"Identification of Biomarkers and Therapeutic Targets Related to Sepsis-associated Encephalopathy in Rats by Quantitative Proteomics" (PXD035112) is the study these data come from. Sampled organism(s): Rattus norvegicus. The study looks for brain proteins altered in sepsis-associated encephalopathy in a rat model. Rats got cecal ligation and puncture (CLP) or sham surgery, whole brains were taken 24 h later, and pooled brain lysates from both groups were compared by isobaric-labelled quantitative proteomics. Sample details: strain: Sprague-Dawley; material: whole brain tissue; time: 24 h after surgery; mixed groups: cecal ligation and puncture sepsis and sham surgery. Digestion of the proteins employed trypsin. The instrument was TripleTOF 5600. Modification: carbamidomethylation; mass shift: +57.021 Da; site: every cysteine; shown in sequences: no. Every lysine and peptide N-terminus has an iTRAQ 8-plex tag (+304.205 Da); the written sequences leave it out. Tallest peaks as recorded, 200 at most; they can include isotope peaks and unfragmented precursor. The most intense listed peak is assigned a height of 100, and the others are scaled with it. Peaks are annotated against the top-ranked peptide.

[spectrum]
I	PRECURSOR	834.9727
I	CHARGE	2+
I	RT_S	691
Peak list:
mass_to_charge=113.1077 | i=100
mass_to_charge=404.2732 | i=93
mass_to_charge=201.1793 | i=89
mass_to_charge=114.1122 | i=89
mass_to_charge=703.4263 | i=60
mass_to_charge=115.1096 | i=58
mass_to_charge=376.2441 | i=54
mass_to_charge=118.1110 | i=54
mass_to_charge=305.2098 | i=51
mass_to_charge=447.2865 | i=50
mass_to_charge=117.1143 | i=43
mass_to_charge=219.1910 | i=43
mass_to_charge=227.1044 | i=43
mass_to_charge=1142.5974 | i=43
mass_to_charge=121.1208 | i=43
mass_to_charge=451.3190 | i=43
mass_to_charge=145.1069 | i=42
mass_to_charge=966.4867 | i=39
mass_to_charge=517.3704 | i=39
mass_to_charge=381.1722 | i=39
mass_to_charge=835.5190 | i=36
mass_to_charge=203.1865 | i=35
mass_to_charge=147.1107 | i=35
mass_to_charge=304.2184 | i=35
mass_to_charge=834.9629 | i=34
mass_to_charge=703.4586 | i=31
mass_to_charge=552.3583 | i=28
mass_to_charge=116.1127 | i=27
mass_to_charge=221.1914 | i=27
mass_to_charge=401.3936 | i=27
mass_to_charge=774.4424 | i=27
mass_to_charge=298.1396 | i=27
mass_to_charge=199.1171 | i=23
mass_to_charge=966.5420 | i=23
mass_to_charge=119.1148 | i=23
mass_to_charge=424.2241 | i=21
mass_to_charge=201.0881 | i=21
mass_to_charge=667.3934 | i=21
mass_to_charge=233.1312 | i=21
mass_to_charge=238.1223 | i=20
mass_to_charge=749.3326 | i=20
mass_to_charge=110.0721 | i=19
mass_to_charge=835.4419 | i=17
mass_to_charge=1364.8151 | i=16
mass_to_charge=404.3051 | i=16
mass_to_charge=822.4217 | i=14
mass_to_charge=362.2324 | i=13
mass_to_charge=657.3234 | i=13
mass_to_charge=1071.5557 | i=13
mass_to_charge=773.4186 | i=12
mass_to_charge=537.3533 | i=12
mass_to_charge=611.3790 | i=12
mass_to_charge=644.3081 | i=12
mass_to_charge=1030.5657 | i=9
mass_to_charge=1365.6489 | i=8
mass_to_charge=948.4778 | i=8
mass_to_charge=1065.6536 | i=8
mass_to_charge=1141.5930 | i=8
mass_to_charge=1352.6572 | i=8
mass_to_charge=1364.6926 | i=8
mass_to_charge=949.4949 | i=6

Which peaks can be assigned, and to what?
mz,ion
113.1077,tag reporter
404.2732,b1
114.1122,tag reporter
703.4263,b4
115.1096,tag reporter
118.1110,tag reporter
305.2098,whole tag
117.1143,tag reporter
121.1208,tag reporter
451.3190,y1
966.4867,y6
517.3704,b2
834.9629,precursor++
552.3583,y2
116.1127,tag reporter
119.1148,tag reporter
667.3934,y3
948.4778,y6-H2O
949.4949,y6-NH3

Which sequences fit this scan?
VLADPSDDTK
Probability correct: 0.99

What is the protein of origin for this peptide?
Plectin (Plec, P30427), residues 2982 to 2991 (not unique: other genes encoding it, 2).